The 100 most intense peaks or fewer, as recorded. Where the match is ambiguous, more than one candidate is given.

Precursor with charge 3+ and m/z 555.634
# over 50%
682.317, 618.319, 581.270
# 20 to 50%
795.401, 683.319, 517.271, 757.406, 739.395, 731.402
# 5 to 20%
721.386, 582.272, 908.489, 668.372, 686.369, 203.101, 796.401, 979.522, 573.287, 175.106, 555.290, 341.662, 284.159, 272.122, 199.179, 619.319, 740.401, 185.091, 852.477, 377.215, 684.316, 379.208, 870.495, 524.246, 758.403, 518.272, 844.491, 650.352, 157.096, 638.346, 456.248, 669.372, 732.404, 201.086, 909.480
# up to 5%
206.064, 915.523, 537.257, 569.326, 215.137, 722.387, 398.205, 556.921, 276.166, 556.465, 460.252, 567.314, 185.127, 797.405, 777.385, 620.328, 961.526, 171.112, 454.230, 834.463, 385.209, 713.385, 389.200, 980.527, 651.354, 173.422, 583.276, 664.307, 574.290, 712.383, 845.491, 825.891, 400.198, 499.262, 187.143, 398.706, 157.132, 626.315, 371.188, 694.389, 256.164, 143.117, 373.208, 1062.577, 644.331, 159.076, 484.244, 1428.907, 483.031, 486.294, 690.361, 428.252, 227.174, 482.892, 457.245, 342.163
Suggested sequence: TTVAEALALITGM[+15.9949]TTR
P(correct): 99%
Other possibilities: none close
Molecular formula: C70H125N19O25S
Calculated mass: 1663.8815 Da
Bonds covered: 11 of 15
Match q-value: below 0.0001
Protein: Elongation factor G (ABID13_001107, A0A3E2VL23)
Protein's organism: Enterocloster citroniae
Observed mass: 1663.880 Da
Ion assignments: [(276.17, "y2"), (377.22, "y3"), (524.25, "y4"), (581.27, "y5"), (682.32, "y6"), (341.66, "y6²⁺"), (795.40, "y7"), (398.21, "y7²⁺"), (908.49, "y8"), (979.52, "y9"), (203.10, "b2"), (373.21, "b4"), (573.29, "b6"), (686.37, "b7"), (757.41, "b8"), (870.50, "b9"), (460.25, "y4-CH4SO"), (517.27, "y5-CH4SO"), (618.32, "y6-CH4SO"), (664.31, "y6-H2O"), (731.40, "y7-CH4SO"), (777.39, "y7-H2O"), (389.20, "y7-H2O²⁺"), (844.49, "y8-CH4SO"), (915.52, "y9-CH4SO"), (185.09, "b2-H2O"), (284.16, "b3-H2O"), (484.24, "b5-H2O"), (739.40, "b8-H2O"), (852.48, "b9-H2O"), (175.11, "a2"), (143.12, "internal-VA-CO"), (157.13, "internal-AL-CO"), (159.08, "internal-TG"), (171.11, "internal-VA"), (185.13, "internal-AL"), (187.14, "internal-IT-CO"), (199.18, "internal-LI-CO"), (201.09, "internal-AE"), (215.14, "internal-IT"), (227.17, "internal-LI"), (256.16, "internal-ALA"), (272.12, "internal-AEA"), (385.21, "internal-AEAL"), (342.16, "y6²⁺ isotope"), (398.71, "y7²⁺ isotope"), (518.27, "y5-CH4SO isotope"), (574.29, "b6 isotope"), (582.27, "y5 isotope"), (583.28, "y5 2nd isotope"), (619.32, "y6-CH4SO isotope"), (620.33, "y6-CH4SO 2nd isotope"), (683.32, "y6 isotope"), (684.32, "y6 2nd isotope"), (732.40, "y7-CH4SO isotope"), (740.40, "b8-H2O isotope"), (758.40, "b8 isotope"), (796.40, "y7 isotope"), (797.41, "y7 2nd isotope"), (845.49, "y8-CH4SO isotope"), (980.53, "y9 isotope")]

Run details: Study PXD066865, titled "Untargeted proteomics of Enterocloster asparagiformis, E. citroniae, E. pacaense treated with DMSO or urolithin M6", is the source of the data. Conditions of this sample: material: cell lysate; treatment: vehicle (DMSO); time: 4 h. Proteins were cut into peptides with trypsin. The experiment used Orbitrap Fusion as its mass spectrometer.